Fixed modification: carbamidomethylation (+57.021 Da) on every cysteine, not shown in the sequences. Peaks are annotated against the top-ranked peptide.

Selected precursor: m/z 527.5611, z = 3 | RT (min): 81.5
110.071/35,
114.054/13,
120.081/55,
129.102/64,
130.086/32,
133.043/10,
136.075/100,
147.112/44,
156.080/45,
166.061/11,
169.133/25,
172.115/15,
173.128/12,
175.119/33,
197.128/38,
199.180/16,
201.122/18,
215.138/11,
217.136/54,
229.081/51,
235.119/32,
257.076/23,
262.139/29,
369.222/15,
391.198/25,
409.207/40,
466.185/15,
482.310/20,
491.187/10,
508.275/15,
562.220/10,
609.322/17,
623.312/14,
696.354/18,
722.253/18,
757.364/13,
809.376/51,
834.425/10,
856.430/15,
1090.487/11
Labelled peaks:
147.112 → y1 +K
262.139 → y2 +D
409.207 → y3 +F
508.275 → y4 +V
609.322 → y5 +T
696.354 → y6 +S
1090.487 → y9 +ACY
257.076 → b2 +(+26.02)-DD
491.187 → b4 +PH
562.220 → b5 +A
722.253 → b6 +C
129.102 → y1-H2O
130.086 → y1-NH3
391.198 → y3-H2O
114.054 → a1
229.081 → a2
173.128 → TV-CO internal
201.122 → TV internal
235.119 → PH internal
466.185 → PHAC internal
110.071 → Imm-H
120.081 → Imm-F
133.043 → Imm-C(cam)
136.075 → Imm-Y
Ranked matches: {"(+26.02)-DDPHACYSTVFDK": "fairly confident, 85%"}
Theoretical neutral mass: 1579.6613 Da | Precursor error: +0.1 ppm | Protein match: Albumin (ALB, P02769) | Species: Bos taurus | Observed mass: 1579.661 Da

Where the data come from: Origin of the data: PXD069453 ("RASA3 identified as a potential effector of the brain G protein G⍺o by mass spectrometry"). Sample: Mus musculus. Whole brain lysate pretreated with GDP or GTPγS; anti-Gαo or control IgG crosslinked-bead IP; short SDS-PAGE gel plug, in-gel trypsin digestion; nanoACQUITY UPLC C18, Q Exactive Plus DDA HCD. Sample conditions: material: whole brain lysate immunoprecipitate; treatment: anti-Gαo IP, GDP; dose: 100 µM nucleotide; extract: gel plug in-gel tryptic digest. Proteolysis was carried out with trypsin. Source instrument: Q Exactive Plus.